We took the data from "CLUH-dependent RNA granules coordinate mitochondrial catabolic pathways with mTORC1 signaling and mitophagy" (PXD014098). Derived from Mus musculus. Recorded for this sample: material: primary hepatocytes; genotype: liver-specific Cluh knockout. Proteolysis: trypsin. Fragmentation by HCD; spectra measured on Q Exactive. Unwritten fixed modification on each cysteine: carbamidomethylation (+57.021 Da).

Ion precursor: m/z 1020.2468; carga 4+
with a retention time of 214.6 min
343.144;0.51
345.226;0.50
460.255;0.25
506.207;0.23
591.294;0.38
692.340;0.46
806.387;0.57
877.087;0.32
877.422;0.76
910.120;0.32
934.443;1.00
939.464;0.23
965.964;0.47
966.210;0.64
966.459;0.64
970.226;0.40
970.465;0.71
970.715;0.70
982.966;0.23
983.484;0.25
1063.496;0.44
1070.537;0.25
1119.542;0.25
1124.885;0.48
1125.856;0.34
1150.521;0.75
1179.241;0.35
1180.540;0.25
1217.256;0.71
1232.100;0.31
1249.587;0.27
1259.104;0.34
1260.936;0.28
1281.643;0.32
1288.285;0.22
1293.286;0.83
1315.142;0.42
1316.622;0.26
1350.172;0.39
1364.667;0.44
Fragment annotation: 345.226 (y3) | 460.255 (y4) | 591.294 (y5) | 692.340 (y6) | 806.387 (y7) | 877.422 (y8) | 934.443 (y9) | 1063.496 (y10) | 1150.521 (y11) | 1249.587 (y12) | 1232.100 (y22²⁺) | 1281.643 (y23²⁺) | 1350.172 (y24²⁺) | 1070.537 (y28³⁺) | 1124.885 (y29³⁺) | 1179.241 (y30³⁺) | 1217.256 (y31³⁺) | 1260.936 (y32³⁺) | 1293.286 (y33³⁺) | 343.144 (internal PMN) | 506.207 (internal PMNY)
First choice: SLPMNYYTVFYHVQEQLPRDSFIVSEGANTMDIGR 99%
Modifications: none | Formula: C182H273N47O56S2 | Error: +4.4 ppm | Intensity explained: 57% | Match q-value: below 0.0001 | Observed mass: 4076.958 Da | Residues whose order the peaks leave open: S1-L2, T8-Y11, Q14-I23, I33-R35